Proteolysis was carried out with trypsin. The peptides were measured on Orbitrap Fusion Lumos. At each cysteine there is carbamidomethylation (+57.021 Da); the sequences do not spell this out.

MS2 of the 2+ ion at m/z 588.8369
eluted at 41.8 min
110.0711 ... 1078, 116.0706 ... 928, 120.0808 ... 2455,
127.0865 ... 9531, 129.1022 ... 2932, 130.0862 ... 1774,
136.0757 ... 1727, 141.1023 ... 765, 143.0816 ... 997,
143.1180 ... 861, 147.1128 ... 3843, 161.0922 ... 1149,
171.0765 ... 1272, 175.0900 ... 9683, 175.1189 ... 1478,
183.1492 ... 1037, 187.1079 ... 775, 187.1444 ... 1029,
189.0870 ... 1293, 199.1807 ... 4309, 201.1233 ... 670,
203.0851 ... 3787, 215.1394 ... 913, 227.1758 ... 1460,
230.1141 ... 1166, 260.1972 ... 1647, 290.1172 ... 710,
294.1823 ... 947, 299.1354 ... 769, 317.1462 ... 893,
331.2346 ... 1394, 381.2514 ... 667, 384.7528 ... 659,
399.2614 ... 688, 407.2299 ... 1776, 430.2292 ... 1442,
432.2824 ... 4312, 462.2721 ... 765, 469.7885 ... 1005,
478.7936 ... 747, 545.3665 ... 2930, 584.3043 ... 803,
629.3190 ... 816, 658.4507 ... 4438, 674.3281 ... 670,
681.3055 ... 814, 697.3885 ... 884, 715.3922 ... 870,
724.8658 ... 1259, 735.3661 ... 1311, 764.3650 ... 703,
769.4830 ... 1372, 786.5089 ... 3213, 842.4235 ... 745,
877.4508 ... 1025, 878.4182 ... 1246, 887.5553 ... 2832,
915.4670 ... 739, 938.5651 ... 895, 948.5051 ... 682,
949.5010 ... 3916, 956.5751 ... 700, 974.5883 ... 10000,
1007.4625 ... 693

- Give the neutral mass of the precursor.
  The calculation (m/z − 1.00728) × 2 returns 1175.659 Da.

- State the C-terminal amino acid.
  Lysine, written K.

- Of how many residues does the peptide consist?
  11 residues long.

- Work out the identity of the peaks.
  147.1128 (y1 +K) | 260.1972 (y2 +I) | 331.2346 (y3 +A) | 432.2824 (y4 +T) | 545.3665 (y5 +I) | 658.4507 (y6 +L) | 786.5089 (y7 +Q) | 887.5553 (y8 +T) | 974.5883 (y9 +S) | 203.0851 (b2 +AM) | 290.1172 (b3 +S) | 129.1022 (y1-18) | 130.0862 (y1-17) | 769.4830 (y7-17) | 384.7528 (y7-18^2+) | 956.5751 (y9-18) | 478.7936 (y9-18^2+) | 175.0900 (a2) | 161.0922 (int. ST-28) | 171.0765 (int. ST-18) | 187.1444 (int. IT-28) | 189.0870 (int. ST) | 199.1807 (int. LI-28) | 215.1394 (int. IT) | 227.1758 (int. LI) | 230.1141 (int. TQ) | 299.1354 (int. STQ-18) | 317.1462 (int. STQ) | 399.2614 (int. LITA) | 430.2292 (int. STQL)

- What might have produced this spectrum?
  AMSTQLITAIK [near certain]

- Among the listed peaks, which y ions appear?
  y1, y2, y3, y4, y5, y6, y7, y8 and y9.

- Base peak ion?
  m/z 974.5883 = y9; the last 9 residues (STQLITAIK), charge 1+.

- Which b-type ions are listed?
  b2 and b3.